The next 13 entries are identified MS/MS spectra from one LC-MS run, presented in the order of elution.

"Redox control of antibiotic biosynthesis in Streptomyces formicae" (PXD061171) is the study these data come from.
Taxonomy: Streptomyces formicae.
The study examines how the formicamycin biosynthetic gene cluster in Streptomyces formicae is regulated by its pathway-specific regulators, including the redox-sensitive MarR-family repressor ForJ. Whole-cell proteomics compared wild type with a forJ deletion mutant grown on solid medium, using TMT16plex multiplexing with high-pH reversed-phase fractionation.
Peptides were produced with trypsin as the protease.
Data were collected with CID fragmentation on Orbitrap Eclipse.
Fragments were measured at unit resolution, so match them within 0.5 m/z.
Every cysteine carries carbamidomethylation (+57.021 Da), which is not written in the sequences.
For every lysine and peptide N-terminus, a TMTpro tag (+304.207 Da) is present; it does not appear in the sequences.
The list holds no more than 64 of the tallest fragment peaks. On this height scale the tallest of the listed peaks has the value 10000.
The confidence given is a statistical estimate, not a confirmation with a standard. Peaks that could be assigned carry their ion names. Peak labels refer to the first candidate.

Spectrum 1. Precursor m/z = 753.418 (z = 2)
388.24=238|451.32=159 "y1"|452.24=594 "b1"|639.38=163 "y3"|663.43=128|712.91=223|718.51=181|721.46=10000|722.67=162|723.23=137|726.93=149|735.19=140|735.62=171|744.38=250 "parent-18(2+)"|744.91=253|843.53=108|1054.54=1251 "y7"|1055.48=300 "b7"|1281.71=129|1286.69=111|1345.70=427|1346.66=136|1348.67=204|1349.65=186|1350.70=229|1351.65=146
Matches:
  M(ox)PNGFSTK (prob. 0.90)
Formula: C54[13C]14H110N12[15N]4O19S
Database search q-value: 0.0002
Protein match: Oligopeptide ABC transporter, periplasmic oligopeptide-binding protein OppA (KY5_5630, A0A291QGG7)
Protein positions: 410-417
Protein's organism: Streptomyces formicae
Measured neutral mass: 1504.821 Da
Residues the ladder does not order: P2-F5, S6-T7

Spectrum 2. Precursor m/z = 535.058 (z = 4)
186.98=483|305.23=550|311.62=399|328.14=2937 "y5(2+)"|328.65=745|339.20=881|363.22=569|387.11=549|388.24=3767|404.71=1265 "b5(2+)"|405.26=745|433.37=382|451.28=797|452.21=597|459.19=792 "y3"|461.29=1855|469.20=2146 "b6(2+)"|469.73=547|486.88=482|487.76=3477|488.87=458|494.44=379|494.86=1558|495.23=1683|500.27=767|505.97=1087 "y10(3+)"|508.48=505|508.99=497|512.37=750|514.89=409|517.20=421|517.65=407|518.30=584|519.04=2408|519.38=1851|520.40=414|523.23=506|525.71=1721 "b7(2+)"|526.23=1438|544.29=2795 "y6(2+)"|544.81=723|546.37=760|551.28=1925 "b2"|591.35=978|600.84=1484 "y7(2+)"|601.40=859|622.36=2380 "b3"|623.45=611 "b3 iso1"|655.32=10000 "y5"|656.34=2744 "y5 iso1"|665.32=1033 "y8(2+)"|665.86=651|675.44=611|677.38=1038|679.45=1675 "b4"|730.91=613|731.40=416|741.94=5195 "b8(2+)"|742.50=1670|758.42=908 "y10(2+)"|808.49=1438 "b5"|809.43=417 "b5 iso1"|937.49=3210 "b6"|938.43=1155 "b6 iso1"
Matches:
  FVAGEEIKPVHM(ox)R (prob. 0.99)
Formula: C84[13C]14H159N21[15N]4O25S
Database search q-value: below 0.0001
Protein match: Radical SAM domain protein (KY5_6968c, A0A291QKE9)
Protein positions: 45-57
Protein's organism: Streptomyces formicae
Measured neutral mass: 2136.203 Da
Residues the ladder does not order: F1-V2, P9-V10, H11-R13

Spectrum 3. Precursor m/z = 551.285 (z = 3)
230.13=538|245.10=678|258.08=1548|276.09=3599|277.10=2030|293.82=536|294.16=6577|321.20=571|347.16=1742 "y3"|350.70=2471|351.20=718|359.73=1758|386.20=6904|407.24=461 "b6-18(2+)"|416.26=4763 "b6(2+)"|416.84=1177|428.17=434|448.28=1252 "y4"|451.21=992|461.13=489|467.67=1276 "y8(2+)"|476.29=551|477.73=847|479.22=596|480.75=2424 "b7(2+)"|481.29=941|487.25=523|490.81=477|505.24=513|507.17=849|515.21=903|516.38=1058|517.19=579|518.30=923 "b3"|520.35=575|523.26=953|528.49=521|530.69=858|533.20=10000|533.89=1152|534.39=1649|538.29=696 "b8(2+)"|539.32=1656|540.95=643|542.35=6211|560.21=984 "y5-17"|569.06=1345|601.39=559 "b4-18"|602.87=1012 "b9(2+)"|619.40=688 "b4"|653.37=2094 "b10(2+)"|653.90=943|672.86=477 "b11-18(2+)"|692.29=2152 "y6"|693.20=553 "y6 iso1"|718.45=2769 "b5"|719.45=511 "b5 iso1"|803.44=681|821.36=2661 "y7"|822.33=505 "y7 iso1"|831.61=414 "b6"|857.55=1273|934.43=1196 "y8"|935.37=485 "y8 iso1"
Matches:
  AAATVIEDETGDR (prob. 0.90)
Formula: C62[13C]7H115N17[15N]2O27
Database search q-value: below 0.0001
Protein match: Siderophore biosynthesis non-ribosomal peptide synthetase modules, Bacillibactin synthetase component F (KY5_0303c, A0A291Q0R2)
Protein positions: 895-907
Protein's organism: Streptomyces formicae
Measured neutral mass: 1650.833 Da
Residues the ladder does not order: A1-A3, G11-R13

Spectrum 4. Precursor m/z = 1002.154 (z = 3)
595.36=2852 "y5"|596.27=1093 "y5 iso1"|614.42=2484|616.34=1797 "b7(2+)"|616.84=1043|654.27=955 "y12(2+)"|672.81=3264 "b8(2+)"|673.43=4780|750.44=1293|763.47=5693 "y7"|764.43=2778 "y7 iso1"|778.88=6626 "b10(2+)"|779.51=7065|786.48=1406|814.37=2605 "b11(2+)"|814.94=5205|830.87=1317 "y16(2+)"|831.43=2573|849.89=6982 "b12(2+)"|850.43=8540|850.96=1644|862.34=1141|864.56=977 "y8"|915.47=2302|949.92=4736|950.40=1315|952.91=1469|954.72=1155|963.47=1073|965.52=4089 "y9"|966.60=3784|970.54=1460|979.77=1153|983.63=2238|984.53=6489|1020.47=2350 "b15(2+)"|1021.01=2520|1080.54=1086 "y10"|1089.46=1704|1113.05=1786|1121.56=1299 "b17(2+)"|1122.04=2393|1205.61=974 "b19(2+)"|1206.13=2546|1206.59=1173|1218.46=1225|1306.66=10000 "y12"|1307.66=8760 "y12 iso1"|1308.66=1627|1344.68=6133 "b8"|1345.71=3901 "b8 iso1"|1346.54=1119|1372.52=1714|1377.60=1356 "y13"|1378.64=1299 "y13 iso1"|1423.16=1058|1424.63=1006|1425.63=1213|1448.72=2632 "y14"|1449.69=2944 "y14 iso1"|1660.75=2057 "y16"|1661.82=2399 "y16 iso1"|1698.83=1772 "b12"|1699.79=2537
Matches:
  RYEEEYGLPDAAPEDTTPAPPPER (prob. 0.90)
Formula: C126[13C]7H199N31[15N]2O46
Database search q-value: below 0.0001
Protein match: Nucleic acid/nucleotide deaminase of polymorphic system toxin (KY5_3319c, A0A291QA14)
Protein positions: 79-102
Protein's organism: Streptomyces formicae
Measured neutral mass: 3003.440 Da
Residues the ladder does not order: R1-G7, P9-D10, P13-E14, P18-A19, P20-R24

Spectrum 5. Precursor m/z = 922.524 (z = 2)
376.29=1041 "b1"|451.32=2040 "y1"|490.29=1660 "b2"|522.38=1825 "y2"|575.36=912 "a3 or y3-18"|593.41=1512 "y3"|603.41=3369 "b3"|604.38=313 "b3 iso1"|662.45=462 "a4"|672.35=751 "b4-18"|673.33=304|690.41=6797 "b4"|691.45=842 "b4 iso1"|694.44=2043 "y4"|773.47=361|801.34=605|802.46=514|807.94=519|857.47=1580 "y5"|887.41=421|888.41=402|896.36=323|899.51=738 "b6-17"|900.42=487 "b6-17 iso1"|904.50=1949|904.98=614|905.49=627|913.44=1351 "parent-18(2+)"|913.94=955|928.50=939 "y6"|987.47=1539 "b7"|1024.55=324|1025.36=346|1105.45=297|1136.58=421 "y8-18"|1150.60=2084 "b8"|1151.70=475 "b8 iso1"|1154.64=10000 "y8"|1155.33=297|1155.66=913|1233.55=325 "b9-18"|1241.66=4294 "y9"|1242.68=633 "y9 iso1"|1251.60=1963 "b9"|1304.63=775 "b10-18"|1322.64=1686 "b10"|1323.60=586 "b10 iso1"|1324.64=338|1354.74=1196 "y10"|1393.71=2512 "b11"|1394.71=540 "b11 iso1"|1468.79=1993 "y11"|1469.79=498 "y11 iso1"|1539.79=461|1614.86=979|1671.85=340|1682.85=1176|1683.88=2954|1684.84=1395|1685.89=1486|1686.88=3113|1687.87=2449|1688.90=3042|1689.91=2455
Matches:
  ANLSPEAYTAAK (prob. 0.99)
Formula: C70[13C]14H136N16[15N]4O25
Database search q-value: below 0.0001
Protein match: Alkyl hydroperoxide reductase AhpD (ahpD, A0A291QFF7)
Protein positions: 61-72
Protein's organism: Streptomyces formicae
Measured neutral mass: 1843.033 Da
Residues the ladder does not order: P5-E6

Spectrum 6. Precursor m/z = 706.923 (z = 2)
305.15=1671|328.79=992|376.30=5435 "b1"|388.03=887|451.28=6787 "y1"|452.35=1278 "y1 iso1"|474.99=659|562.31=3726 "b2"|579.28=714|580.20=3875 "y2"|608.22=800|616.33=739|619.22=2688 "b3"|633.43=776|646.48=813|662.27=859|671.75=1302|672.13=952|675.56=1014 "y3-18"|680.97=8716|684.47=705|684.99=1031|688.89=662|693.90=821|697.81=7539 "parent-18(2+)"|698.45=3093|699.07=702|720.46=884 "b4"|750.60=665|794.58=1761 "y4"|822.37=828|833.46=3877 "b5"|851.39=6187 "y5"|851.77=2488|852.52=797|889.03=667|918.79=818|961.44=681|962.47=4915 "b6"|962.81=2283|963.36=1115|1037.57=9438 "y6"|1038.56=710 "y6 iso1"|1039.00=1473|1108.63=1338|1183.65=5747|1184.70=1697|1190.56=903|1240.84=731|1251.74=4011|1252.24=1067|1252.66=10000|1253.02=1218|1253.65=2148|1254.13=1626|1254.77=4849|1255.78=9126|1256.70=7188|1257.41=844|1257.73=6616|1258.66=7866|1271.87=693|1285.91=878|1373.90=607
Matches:
  AWGTIEK (prob. 0.99)
Formula: C53[13C]14H107N11[15N]4O17
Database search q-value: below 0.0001
Measured neutral mass: 1411.831 Da
Residues the ladder does not order: none

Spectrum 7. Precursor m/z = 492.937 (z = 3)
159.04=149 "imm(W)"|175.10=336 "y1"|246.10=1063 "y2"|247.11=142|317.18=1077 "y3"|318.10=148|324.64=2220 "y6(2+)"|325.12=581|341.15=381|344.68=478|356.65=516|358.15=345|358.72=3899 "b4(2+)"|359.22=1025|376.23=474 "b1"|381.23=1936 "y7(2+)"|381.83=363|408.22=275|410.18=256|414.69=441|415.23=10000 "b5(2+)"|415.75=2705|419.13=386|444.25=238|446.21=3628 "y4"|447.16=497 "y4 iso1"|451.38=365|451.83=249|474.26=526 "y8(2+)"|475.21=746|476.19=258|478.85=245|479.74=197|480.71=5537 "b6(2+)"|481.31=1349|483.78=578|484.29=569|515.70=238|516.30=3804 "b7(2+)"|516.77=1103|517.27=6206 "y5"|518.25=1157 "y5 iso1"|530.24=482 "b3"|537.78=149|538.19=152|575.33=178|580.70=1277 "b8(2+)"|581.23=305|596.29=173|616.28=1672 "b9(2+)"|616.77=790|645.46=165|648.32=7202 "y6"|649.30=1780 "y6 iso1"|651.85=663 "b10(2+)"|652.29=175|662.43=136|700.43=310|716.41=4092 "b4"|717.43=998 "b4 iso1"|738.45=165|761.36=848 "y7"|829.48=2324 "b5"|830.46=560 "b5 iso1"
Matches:
  APGWIMAEAAR (prob. 0.99)
Formula: C60[13C]7H106N16[15N]2O17S
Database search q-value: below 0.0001
Protein match: TolB protein (KY5_0227c, A0A291Q171)
Protein positions: 803-813
Protein's organism: Streptomyces formicae
Measured neutral mass: 1475.789 Da
Residues the ladder does not order: P2-G3

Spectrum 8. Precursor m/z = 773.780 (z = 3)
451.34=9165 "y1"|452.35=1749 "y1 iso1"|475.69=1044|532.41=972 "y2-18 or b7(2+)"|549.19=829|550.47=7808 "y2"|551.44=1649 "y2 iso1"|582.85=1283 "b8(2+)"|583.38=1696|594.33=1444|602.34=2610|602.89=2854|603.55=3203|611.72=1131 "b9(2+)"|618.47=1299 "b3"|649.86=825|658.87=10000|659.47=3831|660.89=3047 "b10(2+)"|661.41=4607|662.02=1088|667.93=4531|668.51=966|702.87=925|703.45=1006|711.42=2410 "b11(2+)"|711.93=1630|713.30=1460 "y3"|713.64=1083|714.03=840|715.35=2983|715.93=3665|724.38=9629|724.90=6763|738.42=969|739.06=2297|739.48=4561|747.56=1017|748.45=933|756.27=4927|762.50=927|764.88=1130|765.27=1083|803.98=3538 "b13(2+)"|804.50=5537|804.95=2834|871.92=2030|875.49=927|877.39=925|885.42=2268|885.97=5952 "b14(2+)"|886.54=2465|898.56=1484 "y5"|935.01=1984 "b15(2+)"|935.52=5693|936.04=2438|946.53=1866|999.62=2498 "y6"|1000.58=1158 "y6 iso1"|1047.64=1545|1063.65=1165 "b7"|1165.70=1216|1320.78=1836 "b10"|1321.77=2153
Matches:
  TLVANM(ox)ITGVTQGYVK (prob. 0.90)
Formula: C91[13C]14H177N21[15N]4O30S
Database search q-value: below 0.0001
Protein match: Large ribosomal subunit protein uL6 (rplF, A0A291QE32)
Protein positions: 71-86
Protein's organism: Streptomyces formicae
Measured neutral mass: 2318.318 Da
Residues the ladder does not order: T1-V3, A4-I7, Q12-G13

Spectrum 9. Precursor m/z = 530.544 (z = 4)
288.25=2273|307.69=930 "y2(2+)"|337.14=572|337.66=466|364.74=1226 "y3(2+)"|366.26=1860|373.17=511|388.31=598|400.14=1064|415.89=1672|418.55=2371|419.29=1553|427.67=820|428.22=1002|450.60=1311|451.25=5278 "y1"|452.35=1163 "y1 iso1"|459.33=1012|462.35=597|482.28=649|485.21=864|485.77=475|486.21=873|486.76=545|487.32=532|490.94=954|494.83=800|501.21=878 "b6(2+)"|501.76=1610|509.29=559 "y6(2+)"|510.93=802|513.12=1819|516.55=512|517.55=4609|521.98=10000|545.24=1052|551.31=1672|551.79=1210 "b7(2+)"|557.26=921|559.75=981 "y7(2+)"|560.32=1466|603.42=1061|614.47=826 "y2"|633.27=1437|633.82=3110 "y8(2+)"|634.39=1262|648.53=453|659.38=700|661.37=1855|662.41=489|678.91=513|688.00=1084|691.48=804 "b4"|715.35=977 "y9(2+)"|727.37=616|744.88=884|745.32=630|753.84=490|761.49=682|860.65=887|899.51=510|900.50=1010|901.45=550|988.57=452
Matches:
  ALTTYFTSTTNYK (prob. 0.90)
Formula: C85[13C]14H153N17[15N]4O29
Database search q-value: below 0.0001
Protein match: Neutral metalloproteinase (KY5_0630c, A0A291Q2C1)
Protein positions: 497-509
Protein's organism: Streptomyces formicae
Measured neutral mass: 2118.147 Da
Residues the ladder does not order: A1-T4, S8-T10

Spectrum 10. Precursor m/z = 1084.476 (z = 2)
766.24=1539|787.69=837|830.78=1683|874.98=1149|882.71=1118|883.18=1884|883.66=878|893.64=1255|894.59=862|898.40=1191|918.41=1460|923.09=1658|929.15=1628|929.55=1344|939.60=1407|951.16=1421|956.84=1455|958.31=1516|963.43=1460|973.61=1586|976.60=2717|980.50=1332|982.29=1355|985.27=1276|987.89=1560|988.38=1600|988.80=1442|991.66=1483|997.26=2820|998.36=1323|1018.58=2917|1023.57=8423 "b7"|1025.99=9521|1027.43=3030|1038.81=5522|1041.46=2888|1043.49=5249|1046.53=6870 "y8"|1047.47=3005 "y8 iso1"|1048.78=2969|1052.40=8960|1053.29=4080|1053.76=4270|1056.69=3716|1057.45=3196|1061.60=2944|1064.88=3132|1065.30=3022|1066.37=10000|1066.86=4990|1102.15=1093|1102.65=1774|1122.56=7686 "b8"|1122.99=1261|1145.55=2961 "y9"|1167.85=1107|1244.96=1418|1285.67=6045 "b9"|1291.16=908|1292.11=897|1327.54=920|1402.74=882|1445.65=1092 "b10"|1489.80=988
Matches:
  AGDDCTVVYCEFDDVV (prob. 0.90)
Formula: C86[13C]7H139N19[15N]2O34S2
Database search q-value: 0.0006
Protein match: Uncharacterized protein (KY5_0694c, A0A291Q287)
Protein positions: 261-276
Protein's organism: Streptomyces formicae
Measured neutral mass: 2166.937 Da
Residues the ladder does not order: A1-V7, E11-V16

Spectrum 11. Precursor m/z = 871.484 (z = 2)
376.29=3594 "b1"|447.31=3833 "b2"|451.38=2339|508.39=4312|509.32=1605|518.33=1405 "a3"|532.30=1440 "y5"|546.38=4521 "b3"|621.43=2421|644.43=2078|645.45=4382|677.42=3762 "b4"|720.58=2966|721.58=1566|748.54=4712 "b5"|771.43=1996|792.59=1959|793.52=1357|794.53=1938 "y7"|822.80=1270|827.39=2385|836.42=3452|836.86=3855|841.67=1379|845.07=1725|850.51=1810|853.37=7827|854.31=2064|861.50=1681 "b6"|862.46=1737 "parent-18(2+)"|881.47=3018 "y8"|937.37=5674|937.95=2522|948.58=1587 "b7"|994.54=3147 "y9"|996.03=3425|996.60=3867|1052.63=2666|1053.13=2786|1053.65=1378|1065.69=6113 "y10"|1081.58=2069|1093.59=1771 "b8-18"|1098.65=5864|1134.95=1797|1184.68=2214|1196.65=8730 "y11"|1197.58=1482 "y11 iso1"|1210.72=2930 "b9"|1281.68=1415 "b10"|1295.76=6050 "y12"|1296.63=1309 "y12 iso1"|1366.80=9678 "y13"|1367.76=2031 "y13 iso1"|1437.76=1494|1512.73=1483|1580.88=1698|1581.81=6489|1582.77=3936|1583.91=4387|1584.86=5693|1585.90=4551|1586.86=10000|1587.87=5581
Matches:
  AAVMALSYVAQSAR (prob. 0.99)
Formula: C70[13C]7H129N19[15N]2O22S
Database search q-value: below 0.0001
Measured neutral mass: 1740.953 Da
Residues the ladder does not order: Y8-V9, Q11-R14

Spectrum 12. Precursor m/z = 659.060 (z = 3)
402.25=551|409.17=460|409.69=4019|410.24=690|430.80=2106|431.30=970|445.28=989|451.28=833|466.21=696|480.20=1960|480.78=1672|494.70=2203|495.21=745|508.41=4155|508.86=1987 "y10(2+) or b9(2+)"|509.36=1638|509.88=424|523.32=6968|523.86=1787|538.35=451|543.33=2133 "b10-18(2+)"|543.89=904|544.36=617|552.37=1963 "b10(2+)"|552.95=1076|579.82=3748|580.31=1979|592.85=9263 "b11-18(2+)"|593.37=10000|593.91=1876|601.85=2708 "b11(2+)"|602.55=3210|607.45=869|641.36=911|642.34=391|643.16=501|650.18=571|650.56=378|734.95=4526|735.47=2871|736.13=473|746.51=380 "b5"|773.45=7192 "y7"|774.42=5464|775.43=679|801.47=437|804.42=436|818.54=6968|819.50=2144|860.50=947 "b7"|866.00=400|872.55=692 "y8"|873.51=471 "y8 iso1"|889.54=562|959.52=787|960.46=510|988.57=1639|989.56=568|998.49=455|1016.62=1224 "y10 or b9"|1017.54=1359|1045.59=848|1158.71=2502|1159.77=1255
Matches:
  TAVVAGGVGSVLPVFAAR (prob. 0.90)
Formula: C84[13C]7H152N22[15N]2O24
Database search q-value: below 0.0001
Protein match: 4-aminobutyrate aminotransferase (KY5_5831c, A0A291QGL1)
Protein positions: 27-44
Protein's organism: Streptomyces formicae
Measured neutral mass: 1974.158 Da
Residues the ladder does not order: T1-A5, V8-S10, L12-R18

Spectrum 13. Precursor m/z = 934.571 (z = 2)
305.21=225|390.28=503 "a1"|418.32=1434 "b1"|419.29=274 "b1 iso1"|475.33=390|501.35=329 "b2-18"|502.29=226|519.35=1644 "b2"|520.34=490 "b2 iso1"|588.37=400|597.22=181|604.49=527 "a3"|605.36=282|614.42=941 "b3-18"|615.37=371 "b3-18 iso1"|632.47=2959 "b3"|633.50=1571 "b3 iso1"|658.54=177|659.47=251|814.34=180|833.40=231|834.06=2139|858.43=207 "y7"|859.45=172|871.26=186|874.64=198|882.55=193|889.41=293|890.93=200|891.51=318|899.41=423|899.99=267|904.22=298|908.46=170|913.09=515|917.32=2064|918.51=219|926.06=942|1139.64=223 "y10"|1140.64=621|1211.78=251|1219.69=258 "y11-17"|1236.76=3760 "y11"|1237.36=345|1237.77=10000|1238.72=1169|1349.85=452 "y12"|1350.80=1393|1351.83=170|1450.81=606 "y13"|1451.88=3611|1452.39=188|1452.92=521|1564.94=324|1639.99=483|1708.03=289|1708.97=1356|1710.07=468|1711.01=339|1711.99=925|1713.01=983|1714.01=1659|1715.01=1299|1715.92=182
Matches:
  LTLPPLATVWLRPS (prob. 0.99)
Formula: C83[13C]7H147N19[15N]2O21
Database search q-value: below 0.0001
Protein match: 1,4-alpha-glucan branching enzyme GlgB (glgB, A0A291QGH9)
Protein positions: 853-866
Protein's organism: Streptomyces formicae
Measured neutral mass: 1867.127 Da
Residues the ladder does not order: P5-A7, T8-S14